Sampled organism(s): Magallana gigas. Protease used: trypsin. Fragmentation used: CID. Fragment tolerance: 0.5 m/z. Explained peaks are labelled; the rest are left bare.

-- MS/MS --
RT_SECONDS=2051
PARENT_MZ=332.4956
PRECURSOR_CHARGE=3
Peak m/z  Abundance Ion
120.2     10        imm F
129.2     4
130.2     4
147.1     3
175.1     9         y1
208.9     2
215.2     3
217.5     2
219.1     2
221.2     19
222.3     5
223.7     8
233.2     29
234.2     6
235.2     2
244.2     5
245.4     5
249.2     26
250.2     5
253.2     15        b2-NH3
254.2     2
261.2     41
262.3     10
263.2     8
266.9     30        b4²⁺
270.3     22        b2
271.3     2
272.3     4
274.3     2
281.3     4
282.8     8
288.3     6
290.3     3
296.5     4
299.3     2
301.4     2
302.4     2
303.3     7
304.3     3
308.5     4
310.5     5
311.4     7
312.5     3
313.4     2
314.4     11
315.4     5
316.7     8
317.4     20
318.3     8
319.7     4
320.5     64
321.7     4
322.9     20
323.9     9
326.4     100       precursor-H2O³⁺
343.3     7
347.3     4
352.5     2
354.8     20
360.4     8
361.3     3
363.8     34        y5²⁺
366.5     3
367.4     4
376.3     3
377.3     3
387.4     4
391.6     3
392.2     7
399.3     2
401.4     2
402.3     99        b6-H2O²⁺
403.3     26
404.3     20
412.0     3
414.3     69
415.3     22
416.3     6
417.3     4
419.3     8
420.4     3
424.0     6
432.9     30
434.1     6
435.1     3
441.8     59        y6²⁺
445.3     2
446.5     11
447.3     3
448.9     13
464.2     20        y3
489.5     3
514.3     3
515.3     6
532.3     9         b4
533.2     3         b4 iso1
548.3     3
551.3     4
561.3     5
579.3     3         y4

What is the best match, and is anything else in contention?
1) IRFDEC[+57.0215]R | high

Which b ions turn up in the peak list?
b2 and b4.